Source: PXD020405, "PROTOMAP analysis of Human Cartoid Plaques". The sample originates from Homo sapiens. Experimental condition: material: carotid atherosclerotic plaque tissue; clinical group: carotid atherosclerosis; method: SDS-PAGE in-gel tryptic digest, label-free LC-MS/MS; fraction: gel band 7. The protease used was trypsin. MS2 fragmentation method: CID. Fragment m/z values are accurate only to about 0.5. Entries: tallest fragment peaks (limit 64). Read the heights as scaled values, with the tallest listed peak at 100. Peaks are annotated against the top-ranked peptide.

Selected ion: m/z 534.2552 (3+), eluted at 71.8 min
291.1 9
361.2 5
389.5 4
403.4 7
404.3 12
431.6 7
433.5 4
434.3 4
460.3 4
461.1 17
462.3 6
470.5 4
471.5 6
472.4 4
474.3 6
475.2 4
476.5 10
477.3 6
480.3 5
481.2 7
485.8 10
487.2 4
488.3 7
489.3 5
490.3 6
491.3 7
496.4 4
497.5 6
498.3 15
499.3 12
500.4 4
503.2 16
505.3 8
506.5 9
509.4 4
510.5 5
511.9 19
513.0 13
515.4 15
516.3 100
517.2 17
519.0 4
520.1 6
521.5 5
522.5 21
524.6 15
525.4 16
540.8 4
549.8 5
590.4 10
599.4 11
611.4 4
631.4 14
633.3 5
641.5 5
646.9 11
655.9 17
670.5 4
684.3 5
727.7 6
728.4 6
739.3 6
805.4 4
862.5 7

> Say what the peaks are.
291.1  y(3)
404.3  y(4)
503.2  y(5)
631.4  y(6)
805.4  y(7)
862.5  y(8)
515.4  y(14)^3
739.3  b(7)
485.8  b(9)^2
599.4  b(11)^2
655.9  b(12)^2
590.4  b(11)-H2O^2
646.9  b(12)-H2O^2

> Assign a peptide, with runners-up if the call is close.
GGHWATEGC(+71.04)QVLGSK - 90%

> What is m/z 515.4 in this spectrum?
You are looking at y(14)^3 at m/z 515.4, which corresponds to the last 14 residues (GHWATEGCQVLGSK), charge 3+.

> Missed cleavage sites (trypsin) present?
It has none.